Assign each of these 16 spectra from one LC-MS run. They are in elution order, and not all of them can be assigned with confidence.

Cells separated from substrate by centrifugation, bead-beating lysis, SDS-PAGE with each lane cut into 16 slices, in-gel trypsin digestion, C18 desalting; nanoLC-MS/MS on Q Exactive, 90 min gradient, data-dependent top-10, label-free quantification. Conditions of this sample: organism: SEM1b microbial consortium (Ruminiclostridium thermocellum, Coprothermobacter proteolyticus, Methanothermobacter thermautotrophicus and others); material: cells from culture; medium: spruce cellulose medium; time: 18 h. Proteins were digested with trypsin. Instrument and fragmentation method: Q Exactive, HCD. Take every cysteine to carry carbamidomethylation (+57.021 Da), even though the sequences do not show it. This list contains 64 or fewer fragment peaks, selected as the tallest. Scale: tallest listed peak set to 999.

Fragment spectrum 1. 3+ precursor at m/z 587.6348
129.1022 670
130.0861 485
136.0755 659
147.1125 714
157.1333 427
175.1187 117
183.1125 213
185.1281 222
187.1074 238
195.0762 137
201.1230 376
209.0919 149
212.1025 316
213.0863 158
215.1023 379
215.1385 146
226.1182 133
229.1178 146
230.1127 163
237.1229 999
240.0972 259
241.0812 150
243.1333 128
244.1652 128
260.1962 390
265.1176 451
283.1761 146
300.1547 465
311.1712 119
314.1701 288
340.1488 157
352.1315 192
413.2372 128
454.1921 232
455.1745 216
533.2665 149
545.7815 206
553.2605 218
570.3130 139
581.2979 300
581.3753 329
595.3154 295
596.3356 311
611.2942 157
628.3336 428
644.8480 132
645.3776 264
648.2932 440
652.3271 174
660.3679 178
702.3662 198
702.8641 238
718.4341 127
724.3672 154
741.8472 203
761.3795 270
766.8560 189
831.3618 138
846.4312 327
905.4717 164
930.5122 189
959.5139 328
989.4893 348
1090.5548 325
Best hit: QEVDVVMLADRDEIK selected as M+1 [high]
Modified residues: none
Organism: Acetivibrio thermocellus
Precursor neutral mass: 1759.883 Da (M+1 peak)
Assignments:
- 129.10: y1-H2O
- 130.09: y1-NH3
- 147.11: y1
- 230.11: a2
- 240.10: b2-H2O
- 241.08: b2-NH3
- 260.20: y2
- 300.15: LAD internal
- 314.17: VDV internal
- 340.15: b3-NH3
- 413.24: VDVV internal
- 454.19: b4-H2O
- 455.17: b4-NH3
- 545.78: y9++
- 553.26: b5-H2O
- 581.30: p-H2O+++
- 595.32: y10++
- 644.85: y11++
- 652.33: b6-H2O
- 660.37: y5
- 702.37: y12++
- 702.86: y12++ isotope
- 741.85: b13-H2O++
- 846.43: y7
- 959.51: y8
- 1090.55: y9

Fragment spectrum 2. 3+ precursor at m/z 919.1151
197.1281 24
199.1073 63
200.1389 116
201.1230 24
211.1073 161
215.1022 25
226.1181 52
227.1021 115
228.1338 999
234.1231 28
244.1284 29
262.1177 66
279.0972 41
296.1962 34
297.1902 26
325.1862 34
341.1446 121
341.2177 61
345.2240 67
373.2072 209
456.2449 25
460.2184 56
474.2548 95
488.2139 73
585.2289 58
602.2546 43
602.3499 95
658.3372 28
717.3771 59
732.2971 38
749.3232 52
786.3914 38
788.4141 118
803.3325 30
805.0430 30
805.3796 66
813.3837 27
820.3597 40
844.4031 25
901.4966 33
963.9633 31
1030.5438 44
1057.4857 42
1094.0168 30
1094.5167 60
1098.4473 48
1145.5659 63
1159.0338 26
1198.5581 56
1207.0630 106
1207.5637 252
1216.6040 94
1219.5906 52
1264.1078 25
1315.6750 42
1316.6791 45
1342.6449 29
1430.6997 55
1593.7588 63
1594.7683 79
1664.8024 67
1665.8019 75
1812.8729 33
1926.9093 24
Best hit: LNIPENFN[Deamidated]FAYDVADEIADKTPEK selected as M+1 [medium]; LNIPEN[Deamidated]FNFAYDVADEIADKTPEK selected as M+1 [very low]; LNIPENFNFAYDVADEIADKTPEK selected as M+2 [very low]
Organism: Acetivibrio thermocellus
Precursor neutral mass: 2754.323 Da (M+1 peak)
Assignments (top candidate):
- 199.11: TP internal
- 200.14: a2
- 211.11: b2-NH3
- 215.10: DV internal
- 227.10: PE internal
- 228.13: b2
- 234.12: NF-CO internal
- 244.13: DK internal
- 262.12: NF internal
- 279.10: YD internal
- 325.19: NIP internal
- 341.14: PEN internal
- 341.22: b3
- 373.21: y3
- 456.24: y4-H2O
- 474.25: y4
- 488.21: PENF internal
- 602.35: y5
- 658.34: y12++
- 717.38: y6
- 788.41: y7
- 901.50: y8
- 1030.54: y9
- 1094.52: y19++
- 1145.57: y10
- 1159.03: y20++
- 1198.56: y21-H2O++
- 1207.56: y21++
- 1216.60: y11
- 1264.11: y22++
- 1315.68: y12
- 1316.68: y12 isotope
- 1430.70: y13
- 1593.76: y14
- 1594.77: y14 isotope
- 1664.80: y15
- 1665.80: y15 isotope
- 1926.91: y17

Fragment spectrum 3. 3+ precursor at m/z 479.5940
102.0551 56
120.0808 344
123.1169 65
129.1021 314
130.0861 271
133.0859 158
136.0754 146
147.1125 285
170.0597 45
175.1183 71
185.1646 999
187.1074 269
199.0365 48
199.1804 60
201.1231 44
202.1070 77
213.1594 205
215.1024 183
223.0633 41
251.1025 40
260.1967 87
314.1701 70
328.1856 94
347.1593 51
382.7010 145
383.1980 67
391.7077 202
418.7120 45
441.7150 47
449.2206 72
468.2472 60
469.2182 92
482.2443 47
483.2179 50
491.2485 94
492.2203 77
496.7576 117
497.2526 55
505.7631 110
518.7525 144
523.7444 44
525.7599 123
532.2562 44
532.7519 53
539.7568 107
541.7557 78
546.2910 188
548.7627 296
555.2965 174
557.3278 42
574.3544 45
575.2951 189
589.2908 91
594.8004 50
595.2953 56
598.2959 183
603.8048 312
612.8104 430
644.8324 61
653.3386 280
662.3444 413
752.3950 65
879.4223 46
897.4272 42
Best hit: IVDVIDGINSLIK + a calcium ion in place of two protons (+37.947 Da) (site open) [fairly high]
Organism: Acetivibrio thermocellus
Precursor neutral mass: 1435.760 Da
Assignments:
- 129.10: y1-H2O
- 130.09: y1-NH3
- 147.11: y1
- 185.16: a2
- 187.11: VD-CO internal
- 201.12: SL internal
- 213.16: b2
- 215.10: VD internal
- 260.20: y2
- 314.17: VDV internal
- 328.19: b3
- 449.22: y8++
- 496.76: y9-H2O++
- 497.25: y9-NH3++
- 505.76: y9++
- 546.29: y10-H2O++
- 555.30: y10++
- 557.33: y5-NH3
- 574.35: y5
- 603.80: y11-H2O++
- 612.81: y11++
- 653.34: y12-H2O++
- 662.34: y12++
- 879.42: y8-H2O
- 897.43: y8

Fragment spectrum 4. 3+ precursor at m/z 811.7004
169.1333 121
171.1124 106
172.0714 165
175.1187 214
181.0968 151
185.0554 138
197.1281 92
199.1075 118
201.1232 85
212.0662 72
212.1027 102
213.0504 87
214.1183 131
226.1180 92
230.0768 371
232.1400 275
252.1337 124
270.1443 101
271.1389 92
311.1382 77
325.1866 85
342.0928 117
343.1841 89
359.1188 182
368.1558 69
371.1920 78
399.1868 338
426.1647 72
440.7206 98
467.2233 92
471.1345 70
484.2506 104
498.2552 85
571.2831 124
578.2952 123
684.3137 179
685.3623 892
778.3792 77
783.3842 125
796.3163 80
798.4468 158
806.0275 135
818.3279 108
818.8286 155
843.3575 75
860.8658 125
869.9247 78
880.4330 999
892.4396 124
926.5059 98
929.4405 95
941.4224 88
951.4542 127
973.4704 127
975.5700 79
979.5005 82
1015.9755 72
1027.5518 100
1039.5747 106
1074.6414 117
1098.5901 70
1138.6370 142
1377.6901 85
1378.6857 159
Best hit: DNEEYEVVAFTATQIPNIEGR and a calcium ion in place of two protons (+37.947 Da), position not fixed by the fragments [fairly high]
Organism: Coprothermobacter proteolyticus
Precursor neutral mass: 2432.079 Da
Assignments:
- 175.12: y1
- 181.10: y3++
- 212.07: b2-H2O
- 213.05: b2-NH3
- 230.08: b2
- 232.14: y2
- 325.19: IPN internal
- 342.09: b3-NH3
- 343.18: y6++
- 359.12: b3
- 471.13: b4-NH3
- 571.28: y5-NH3
- 685.36: y6
- 798.45: y7
- 806.03: p-NH3+++
- 926.51: y8
- 973.47: y17++
- 1027.55: y9
- 1098.59: y10

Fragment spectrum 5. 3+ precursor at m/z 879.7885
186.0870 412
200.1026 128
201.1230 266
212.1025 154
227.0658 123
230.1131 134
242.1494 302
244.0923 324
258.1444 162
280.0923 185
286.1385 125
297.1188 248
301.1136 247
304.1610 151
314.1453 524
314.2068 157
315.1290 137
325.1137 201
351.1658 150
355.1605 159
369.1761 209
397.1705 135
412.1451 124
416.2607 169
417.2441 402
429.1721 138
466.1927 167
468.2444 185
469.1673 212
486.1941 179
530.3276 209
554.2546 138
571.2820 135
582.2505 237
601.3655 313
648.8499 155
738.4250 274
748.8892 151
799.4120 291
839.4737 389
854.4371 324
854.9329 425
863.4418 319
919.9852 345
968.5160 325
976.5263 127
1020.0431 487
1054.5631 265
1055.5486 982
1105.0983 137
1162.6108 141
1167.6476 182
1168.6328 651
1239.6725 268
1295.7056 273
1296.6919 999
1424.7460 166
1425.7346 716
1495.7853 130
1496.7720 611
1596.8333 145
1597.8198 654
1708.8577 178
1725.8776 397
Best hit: NAQDGISLIQTAEGALDEAHAILQ[Deamidated]R selected as M+2 [medium]
Precursor neutral mass: 2636.344 Da (M+2 peak)
Assignments:
- 186.09: b2
- 297.12: b3-NH3
- 304.16: y2
- 314.15: b3
- 412.15: b4-NH3
- 417.24: y3
- 429.17: b4
- 469.17: b5-NH3
- 486.19: b5
- 530.33: y4
- 582.25: b6-NH3
- 601.37: y5
- 738.43: y6

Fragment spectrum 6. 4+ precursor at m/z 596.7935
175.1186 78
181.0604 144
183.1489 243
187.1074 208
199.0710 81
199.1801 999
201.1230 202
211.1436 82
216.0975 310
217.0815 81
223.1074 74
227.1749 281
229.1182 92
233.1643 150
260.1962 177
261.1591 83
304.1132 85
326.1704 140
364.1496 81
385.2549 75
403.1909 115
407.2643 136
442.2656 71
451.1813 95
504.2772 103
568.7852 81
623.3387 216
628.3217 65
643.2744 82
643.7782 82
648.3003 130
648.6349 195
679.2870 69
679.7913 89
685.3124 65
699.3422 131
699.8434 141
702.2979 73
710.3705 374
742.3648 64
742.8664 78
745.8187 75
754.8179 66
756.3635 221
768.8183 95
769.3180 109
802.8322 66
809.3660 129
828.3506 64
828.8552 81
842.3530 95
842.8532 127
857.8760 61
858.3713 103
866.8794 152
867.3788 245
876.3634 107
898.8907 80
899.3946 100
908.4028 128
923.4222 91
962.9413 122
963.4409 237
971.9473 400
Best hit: no peptide assigned
Precursor neutral mass: 2383.145 Da

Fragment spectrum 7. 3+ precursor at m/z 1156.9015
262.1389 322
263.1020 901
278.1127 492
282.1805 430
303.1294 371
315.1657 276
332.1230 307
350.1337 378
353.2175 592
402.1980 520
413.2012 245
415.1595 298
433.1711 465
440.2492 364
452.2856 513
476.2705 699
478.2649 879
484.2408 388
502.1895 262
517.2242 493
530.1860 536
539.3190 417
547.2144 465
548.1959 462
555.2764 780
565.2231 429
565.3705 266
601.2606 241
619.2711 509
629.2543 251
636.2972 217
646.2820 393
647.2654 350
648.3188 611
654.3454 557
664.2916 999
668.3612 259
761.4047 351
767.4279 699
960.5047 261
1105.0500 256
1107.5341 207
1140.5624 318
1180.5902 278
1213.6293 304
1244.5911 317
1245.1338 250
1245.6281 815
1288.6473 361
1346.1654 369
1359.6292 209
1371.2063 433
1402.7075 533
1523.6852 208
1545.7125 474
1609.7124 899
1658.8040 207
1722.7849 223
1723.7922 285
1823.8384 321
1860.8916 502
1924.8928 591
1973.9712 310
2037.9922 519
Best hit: FDSTNVIDSPLAAVITTISYDHM[Oxidation]AQLGDTLDK selected as M+1 [high]
Modified residues: oxidation on M23
Organism: Acetivibrio thermocellus
Precursor neutral mass: 3467.683 Da (M+1 peak)
Assignments:
- 262.14: y2
- 263.10: b2
- 282.18: PLA internal
- 303.13: STN internal
- 315.17: TNV internal
- 332.12: b3-H2O
- 350.13: b3
- 353.22: PLAA internal
- 402.20: STNV internal
- 413.20: IDSP internal
- 433.17: b4-H2O
- 452.29: PLAAV internal
- 476.27: y4
- 547.21: b5-H2O
- 548.20: b5-NH3
- 565.22: b5
- 565.37: PLAAVI internal
- 636.30: a6
- 646.28: b6-H2O
- 647.27: b6-NH3
- 648.32: y6
- 664.29: b6
- 761.40: y7
- 960.50: y9
- 1107.53: y10
- 1180.59: y11-CH4SO
- 1244.59: y11
- 1245.13: y23++
- 1245.63: y23++ isotope
- 1288.65: y24++
- 1346.17: y25++
- 1359.63: y12
- 1402.71: y26++
- 1545.71: y14-CH4SO
- 1609.71: y14
- 1658.80: y15-CH4SO
- 1722.78: y15
- 1723.79: y15 isotope
- 1823.84: y16
- 1860.89: y17-CH4SO
- 1924.89: y17
- 1973.97: y18-CH4SO
- 2037.99: y18

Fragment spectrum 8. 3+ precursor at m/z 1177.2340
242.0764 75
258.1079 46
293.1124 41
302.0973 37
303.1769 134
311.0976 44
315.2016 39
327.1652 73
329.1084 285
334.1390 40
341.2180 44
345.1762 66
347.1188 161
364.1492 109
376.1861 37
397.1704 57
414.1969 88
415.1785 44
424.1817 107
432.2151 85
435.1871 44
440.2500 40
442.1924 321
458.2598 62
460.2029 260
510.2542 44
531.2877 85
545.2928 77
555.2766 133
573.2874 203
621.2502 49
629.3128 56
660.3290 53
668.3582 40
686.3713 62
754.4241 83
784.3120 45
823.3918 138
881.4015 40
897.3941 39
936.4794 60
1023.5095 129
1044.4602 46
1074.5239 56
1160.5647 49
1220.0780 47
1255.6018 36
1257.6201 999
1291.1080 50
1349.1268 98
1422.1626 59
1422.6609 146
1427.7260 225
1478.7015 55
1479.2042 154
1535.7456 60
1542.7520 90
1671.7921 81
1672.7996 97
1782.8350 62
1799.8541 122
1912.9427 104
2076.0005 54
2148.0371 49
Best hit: DSGSLILFDAAYEAYIQEDGIPHSIYEVEGAR selected as M+1 [high]
Modified residues: none
Organism: Methanothermobacter thermautotrophicus
Precursor neutral mass: 3528.680 Da (M+1 peak)
Assignments:
- 242.08: b3-H2O
- 258.11: QE internal
- 293.11: YE internal
- 302.10: EDG internal
- 303.18: y3
- 329.11: b4-H2O
- 334.14: FDA internal
- 345.18: SGSL internal
- 347.12: b4
- 364.15: AYE internal
- 376.19: LFD internal
- 415.18: EDGI internal
- 432.22: y4
- 435.19: AAYE internal
- 442.19: b5-H2O
- 460.20: b5
- 531.29: y5
- 545.29: a6
- 555.28: b6-H2O
- 573.29: b6
- 629.31: y11++
- 660.33: y6
- 668.36: b7-H2O
- 686.37: b7
- 823.39: y7
- 936.48: y8
- 1023.51: y9
- 1160.56: y10
- 1220.08: y21++
- 1255.60: y22++
- 1257.62: y11
- 1291.11: y23++
- 1422.16: y25++
- 1422.66: y25++ isotope
- 1427.73: y13
- 1478.70: y26++
- 1479.20: y26++ isotope
- 1542.75: y14
- 1671.79: y15
- 1672.80: y15 isotope
- 1782.84: y16-NH3
- 1799.85: y16
- 1912.94: y17
- 2076.00: y18

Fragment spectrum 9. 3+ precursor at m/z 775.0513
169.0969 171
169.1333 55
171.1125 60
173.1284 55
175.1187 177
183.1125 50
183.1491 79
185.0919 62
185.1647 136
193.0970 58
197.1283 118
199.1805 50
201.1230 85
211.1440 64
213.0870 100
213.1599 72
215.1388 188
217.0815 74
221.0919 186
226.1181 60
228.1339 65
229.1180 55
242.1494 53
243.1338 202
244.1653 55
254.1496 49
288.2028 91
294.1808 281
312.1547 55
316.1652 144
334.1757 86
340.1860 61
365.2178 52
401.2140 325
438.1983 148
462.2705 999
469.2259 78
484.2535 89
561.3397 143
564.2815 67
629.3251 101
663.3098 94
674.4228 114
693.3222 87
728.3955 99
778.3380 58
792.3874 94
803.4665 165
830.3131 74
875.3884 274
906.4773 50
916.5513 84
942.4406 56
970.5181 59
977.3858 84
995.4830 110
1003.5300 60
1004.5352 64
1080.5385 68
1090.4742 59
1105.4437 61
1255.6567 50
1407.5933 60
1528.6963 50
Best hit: unidentified
Precursor neutral mass: 2322.132 Da

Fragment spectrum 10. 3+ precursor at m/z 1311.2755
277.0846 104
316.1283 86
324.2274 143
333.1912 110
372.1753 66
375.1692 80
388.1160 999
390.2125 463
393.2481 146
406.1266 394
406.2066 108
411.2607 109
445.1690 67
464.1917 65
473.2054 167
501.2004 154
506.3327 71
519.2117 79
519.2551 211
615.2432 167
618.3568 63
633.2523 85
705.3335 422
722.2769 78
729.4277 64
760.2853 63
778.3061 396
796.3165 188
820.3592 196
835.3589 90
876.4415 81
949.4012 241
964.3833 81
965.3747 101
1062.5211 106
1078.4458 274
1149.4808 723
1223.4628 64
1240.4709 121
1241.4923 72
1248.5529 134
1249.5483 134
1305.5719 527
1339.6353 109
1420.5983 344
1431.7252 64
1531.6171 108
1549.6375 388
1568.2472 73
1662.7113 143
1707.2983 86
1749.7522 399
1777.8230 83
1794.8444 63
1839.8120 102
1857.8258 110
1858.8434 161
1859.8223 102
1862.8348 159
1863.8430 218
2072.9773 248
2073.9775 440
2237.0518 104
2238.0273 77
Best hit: EEM[Oxidation]INYWEELVNKYPIISLEDGVAEEDWEGWK selected as M+2 [fairly high]; EEM[Oxidation]INYWEELVN[Deamidated]KYPIISLEDGVAEEDWEGWK selected as M+1 [very low]
Modified residues: oxidation on M3
Organism: Acetivibrio thermocellus
Precursor neutral mass: 3930.805 Da (M+2 peak)
Assignments (top candidate):
- 277.08: EM[Oxidation] internal
- 316.13: WE internal
- 324.23: PII internal
- 333.19: y2
- 372.18: EEL internal
- 375.17: M[Oxidation]IN internal
- 388.12: b3-H2O
- 390.21: y3
- 406.13: b3
- 406.21: NKY internal
- 411.26: PIIS internal
- 445.17: WEE internal
- 464.19: NYW internal
- 501.20: b4-H2O
- 519.21: b4
- 519.26: y4
- 615.24: b5-H2O
- 633.25: b5
- 705.33: y5
- 778.31: b6-H2O
- 796.32: b6
- 820.36: y6
- 949.40: y7
- 964.38: b7-H2O
- 965.37: b7-NH3
- 1078.45: y8
- 1149.48: y9
- 1223.46: b9-NH3
- 1240.47: b9
- 1248.55: y10
- 1249.55: y10 isotope
- 1305.57: y11
- 1420.60: y12
- 1531.62: y13-H2O
- 1549.64: y13
- 1662.71: y14
- 1749.75: y15
- 1839.81: b14-H2O
- 1857.83: b14
- 1858.84: b14 isotope
- 1862.83: y16
- 1863.84: y16 isotope
- 2072.98: y18
- 2073.98: y18 isotope

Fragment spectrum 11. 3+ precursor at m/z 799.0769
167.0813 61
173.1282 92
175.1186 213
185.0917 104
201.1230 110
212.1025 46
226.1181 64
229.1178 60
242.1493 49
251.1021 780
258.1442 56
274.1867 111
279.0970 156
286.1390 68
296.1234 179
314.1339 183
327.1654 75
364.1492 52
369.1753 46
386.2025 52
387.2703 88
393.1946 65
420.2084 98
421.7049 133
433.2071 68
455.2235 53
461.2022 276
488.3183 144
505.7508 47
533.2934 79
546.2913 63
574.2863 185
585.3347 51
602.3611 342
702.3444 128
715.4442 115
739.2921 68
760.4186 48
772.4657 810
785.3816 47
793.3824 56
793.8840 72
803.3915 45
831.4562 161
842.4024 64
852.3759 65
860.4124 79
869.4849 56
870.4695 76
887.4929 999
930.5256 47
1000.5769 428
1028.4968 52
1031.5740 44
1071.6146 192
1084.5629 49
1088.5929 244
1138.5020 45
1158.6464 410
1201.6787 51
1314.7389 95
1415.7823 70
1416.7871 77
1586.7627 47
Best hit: DYPSEFIQTGVSAIDGLNTLVR [medium]
Precursor neutral mass: 2394.209 Da
Assignments:
- 167.08: PS-H2O internal
- 175.12: y1
- 185.09: PS internal
- 201.12: ID-CO internal
- 229.12: ID internal
- 242.15: IQ internal
- 251.10: a2
- 258.14: TGV internal
- 274.19: y2
- 279.10: b2
- 286.14: IDG internal
- 296.12: PSE-H2O internal
- 314.13: PSE internal
- 364.15: SEF internal
- 386.20: QTGV internal
- 387.27: y3
- 461.20: PSEF internal
- 488.32: y4
- 574.29: PSEFI internal
- 585.33: y5-NH3
- 602.36: y5
- 702.34: PSEFIQ internal
- 715.44: y6
- 739.29: b6
- 772.47: y7
- 852.38: b7
- 869.48: y8-H2O
- 870.47: y8-NH3
- 887.49: y8
- 1000.58: y9
- 1071.61: y10
- 1138.50: b10
- 1158.65: y11
- 1314.74: y13
- 1415.78: y14
- 1416.79: y14 isotope

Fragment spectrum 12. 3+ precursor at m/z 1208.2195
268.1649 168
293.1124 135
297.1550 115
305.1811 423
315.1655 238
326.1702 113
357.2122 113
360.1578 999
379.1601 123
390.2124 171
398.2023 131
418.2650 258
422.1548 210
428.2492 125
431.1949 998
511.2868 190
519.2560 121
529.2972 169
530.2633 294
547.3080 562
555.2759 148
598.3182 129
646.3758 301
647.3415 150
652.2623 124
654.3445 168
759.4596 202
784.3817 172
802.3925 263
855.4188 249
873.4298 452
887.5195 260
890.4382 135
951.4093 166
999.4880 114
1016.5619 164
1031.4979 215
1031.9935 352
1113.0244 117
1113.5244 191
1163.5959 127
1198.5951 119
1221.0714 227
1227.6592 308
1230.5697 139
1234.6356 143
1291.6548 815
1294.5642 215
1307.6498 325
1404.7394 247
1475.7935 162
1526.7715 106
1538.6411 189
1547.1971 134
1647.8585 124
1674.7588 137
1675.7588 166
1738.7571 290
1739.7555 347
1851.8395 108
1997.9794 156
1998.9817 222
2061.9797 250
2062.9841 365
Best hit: DMLAVYEEMVSQYPIISIEDGM[Oxidation]AEQDKEGWK selected as M+2 [low]; DMLAVYEEMVSQ[Deamidated]YPIISIEDGM[Oxidation]AEQDKEGWK selected as M+1 [low]
Organism: Coprothermobacter proteolyticus
Precursor neutral mass: 3621.637 Da (M+2 peak)
Assignments (top candidate):
- 297.16: VSQ-H2O internal
- 315.17: VSQ internal
- 360.16: b3
- 379.16: SQY internal
- 390.21: y3
- 422.15: YEE internal
- 431.19: b4
- 519.26: y4
- 530.26: b5
- 890.44: y7
- 951.41: b8
- 999.49: y18-CH4SO++
- 1031.50: y18++
- 1031.99: y18++ isotope
- 1113.02: y19++
- 1113.52: y19++ isotope
- 1230.57: y11-CH4SO
- 1294.56: y11
- 1538.64: y13
- 1674.76: y15-CH4SO
- 1675.76: y15-CH4SO isotope
- 1738.76: y15
- 1739.76: y15 isotope
- 1851.84: y16
- 1997.98: y18-CH4SO
- 1998.98: y18-CH4SO isotope
- 2061.98: y18
- 2062.98: y18 isotope

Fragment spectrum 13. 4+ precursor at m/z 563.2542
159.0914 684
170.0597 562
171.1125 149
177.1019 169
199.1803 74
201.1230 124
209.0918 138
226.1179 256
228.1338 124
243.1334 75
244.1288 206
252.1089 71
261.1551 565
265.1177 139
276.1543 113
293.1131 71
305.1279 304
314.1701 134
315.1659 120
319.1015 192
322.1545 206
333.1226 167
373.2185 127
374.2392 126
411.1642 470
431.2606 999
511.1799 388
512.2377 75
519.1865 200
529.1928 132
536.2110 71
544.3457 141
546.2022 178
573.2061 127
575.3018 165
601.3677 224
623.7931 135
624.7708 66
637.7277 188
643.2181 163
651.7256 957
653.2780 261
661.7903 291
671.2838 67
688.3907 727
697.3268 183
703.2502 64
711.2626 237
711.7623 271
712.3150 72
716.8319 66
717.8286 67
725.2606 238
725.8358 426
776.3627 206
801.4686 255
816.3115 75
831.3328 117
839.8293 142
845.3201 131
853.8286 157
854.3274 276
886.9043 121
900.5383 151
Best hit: WYEGYTGFMEFLSGLGINK with a potassium ion in place of a proton (+37.956 Da) (unlocalised) [fairly high]
Organism: Acetivibrio thermocellus
Precursor neutral mass: 2248.988 Da
Assignments:
- 159.09: imm W
- 228.13: GLG internal
- 244.13: y2-NH3
- 261.16: y2
- 315.17: SGLG internal
- 322.15: a2
- 374.24: y3
- 431.26: y4
- 536.21: b4
- 544.35: y5
- 601.37: y6
- 623.79: y11++
- 688.39: y7
- 697.33: y12++
- 716.83: y13-H2O++
- 725.84: y13++
- 776.36: y14++
- 801.47: y8

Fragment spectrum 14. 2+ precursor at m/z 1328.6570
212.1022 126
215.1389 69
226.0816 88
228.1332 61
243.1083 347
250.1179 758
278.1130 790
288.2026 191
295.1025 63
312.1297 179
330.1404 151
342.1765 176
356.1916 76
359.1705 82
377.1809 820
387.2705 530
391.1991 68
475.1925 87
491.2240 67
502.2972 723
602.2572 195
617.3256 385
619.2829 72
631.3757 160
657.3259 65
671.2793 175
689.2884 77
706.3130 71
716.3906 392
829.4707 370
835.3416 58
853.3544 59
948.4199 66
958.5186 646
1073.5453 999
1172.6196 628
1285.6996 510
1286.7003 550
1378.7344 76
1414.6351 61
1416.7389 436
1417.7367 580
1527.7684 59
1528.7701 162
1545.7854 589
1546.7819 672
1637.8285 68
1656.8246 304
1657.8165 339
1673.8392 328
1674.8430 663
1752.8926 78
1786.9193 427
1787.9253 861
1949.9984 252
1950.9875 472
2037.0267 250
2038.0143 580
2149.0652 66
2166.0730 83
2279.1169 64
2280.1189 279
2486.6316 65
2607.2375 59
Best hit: NYVNQSYLQEMLVDEIVDDVLR selected as M+1 [high]
Modified residues: none
Organism: Coprothermobacter proteolyticus
Precursor neutral mass: 2655.299 Da (M+1 peak)
Assignments:
- 243.11: NQ internal
- 250.12: a2
- 278.11: b2
- 288.20: y2
- 312.13: NQS-H2O internal
- 330.14: NQS internal
- 342.18: VNQ internal
- 359.17: b3-H2O
- 377.18: b3
- 387.27: y3
- 491.22: b4
- 502.30: y4
- 602.26: b5-NH3
- 617.33: y5
- 619.28: b5
- 689.29: b6-NH3
- 706.31: b6
- 716.39: y6
- 829.47: y7
- 958.52: y8
- 1073.55: y9
- 1172.62: y10
- 1285.70: y11
- 1286.70: y11 isotope
- 1416.74: y12
- 1417.74: y12 isotope
- 1527.77: y13-H2O
- 1528.77: y13-H2O isotope
- 1545.79: y13
- 1546.78: y13 isotope
- 1656.82: y14-NH3
- 1657.82: y14-NH3 isotope
- 1673.84: y14
- 1674.84: y14 isotope
- 1786.92: y15
- 1787.93: y15 isotope
- 1950.00: y16
- 1950.99: y16 isotope
- 2037.03: y17
- 2038.01: y17 isotope
- 2279.12: y19
- 2280.12: y19 isotope

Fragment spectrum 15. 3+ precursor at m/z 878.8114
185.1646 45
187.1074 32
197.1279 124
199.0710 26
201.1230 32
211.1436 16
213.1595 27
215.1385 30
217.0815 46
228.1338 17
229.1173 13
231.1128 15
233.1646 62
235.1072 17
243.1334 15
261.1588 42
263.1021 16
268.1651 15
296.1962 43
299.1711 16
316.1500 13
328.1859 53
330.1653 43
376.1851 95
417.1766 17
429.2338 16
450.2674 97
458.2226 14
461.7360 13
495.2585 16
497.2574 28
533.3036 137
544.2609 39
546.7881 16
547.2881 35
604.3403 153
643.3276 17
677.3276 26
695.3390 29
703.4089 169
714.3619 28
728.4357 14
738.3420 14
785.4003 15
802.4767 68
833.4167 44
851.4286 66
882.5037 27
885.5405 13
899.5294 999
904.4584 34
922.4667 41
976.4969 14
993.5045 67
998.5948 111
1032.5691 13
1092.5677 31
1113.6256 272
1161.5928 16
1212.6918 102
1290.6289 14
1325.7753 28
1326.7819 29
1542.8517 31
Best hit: LFDFTAGVAAVSELVDVPVVAGSTLR selected as M+1 [high]
Modified residues: none
Organism: Methanothermobacter thermautotrophicus
Precursor neutral mass: 2633.412 Da (M+1 peak)
Assignments:
- 185.16: LV-CO internal
- 187.11: VS internal
- 197.13: VP internal
- 199.07: SE-H2O internal
- 213.16: LV internal
- 215.14: TL internal
- 217.08: SE internal
- 228.13: AGV internal
- 233.16: a2
- 235.11: FD-CO internal
- 243.13: EL internal
- 261.16: b2
- 263.10: FD internal
- 296.20: VPV internal
- 299.17: AGVA internal
- 316.15: VSE internal
- 328.19: LVD internal
- 330.17: SEL internal
- 376.19: b3
- 429.23: VSEL internal
- 450.27: y9++
- 533.30: y5
- 604.34: y6
- 677.33: b6-H2O
- 695.34: b6
- 703.41: y7
- 802.48: y8
- 833.42: b8-H2O
- 851.43: b8
- 882.50: y9-NH3
- 899.53: y9
- 904.46: b9-H2O
- 922.47: b9
- 993.50: b10
- 998.59: y10
- 1092.57: b11
- 1113.63: y11
- 1161.59: b12-H2O
- 1212.69: y12
- 1290.63: b13-H2O
- 1325.78: y13
- 1326.78: y13 isotope

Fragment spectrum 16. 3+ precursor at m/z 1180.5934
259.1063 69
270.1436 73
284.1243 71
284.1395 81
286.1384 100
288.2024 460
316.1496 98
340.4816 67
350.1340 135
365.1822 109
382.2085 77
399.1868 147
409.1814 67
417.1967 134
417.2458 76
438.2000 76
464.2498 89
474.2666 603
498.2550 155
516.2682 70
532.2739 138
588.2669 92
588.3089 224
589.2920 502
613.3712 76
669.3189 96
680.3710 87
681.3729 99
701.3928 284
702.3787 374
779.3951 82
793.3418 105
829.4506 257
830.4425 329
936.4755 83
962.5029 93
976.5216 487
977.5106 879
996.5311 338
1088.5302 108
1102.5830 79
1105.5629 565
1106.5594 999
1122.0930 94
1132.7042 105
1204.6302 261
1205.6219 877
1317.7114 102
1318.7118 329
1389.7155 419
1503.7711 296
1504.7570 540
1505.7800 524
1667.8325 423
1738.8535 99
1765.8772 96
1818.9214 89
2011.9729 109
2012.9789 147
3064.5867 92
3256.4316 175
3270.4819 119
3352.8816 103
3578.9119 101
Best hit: SISEVNGPLVFVEGVSDAAYGELVEFQLN[Deamidated]GEIR selected as M+1 [fairly high]
Modified residues: deamidation on N29
Organism: Coprothermobacter proteolyticus
Precursor neutral mass: 3538.758 Da (M+1 peak)
Assignments:
- 270.14: b3-H2O
- 286.14: VEG internal
- 288.20: y2
- 316.15: SEV internal
- 350.13: YGE internal
- 382.21: NGPL internal
- 399.19: b4-H2O
- 417.20: b4
- 417.25: y3
- 474.27: y4
- 498.26: b5-H2O
- 516.27: b5
- 589.29: y5
- 669.32: b7-H2O
- 702.38: y6
- 830.44: y7
- 977.51: y8
- 996.53: b10
- 1088.53: y9-H2O
- 1106.56: y9
- 1205.62: y10
- 1318.71: y11
- 1504.76: y13
- 1667.83: y14
- 1738.85: y15
- 2011.97: y18
- 2012.98: y18 isotope